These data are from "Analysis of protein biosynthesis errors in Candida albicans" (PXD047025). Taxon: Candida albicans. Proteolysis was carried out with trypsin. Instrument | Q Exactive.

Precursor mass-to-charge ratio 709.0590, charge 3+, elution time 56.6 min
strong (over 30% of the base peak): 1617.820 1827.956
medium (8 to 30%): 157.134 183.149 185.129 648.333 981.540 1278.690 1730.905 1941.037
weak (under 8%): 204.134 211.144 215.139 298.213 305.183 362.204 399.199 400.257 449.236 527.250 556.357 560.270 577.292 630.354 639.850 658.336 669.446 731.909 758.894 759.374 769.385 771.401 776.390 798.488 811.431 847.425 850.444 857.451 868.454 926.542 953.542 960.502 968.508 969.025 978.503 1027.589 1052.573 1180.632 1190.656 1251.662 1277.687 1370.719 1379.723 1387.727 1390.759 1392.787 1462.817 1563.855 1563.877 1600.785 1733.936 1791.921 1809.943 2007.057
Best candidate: AILPITEGRDVLAQAQSGTGK, very strong, 99%
PTMs: none | Bond coverage: 15 of 20 | Source protein: ATP-dependent RNA helicase eIF4A (TIF1, P87206) | Location: 53-73 | Measured neutral mass: 2124.155 Da
Peak identities:
a2	157.134
internal-LP-CO	183.149
b2	185.129
y2	204.134
internal-LP	211.144
internal-IT	215.139
b3	298.213
y3	305.183
y4	362.204
internal-AQAQ	399.199
y5	449.236
y6-NH3	560.270
y6	577.292
y7	648.333
y15++	758.894
y8	776.390
y9	847.425
y17-NH3++	857.451
y10	960.502
y14-NH3	1370.719
y14	1387.727
y16-NH3	1600.785
y16	1617.820
y17	1730.905
y18-H2O	1809.943
y18	1827.956
y19	1941.037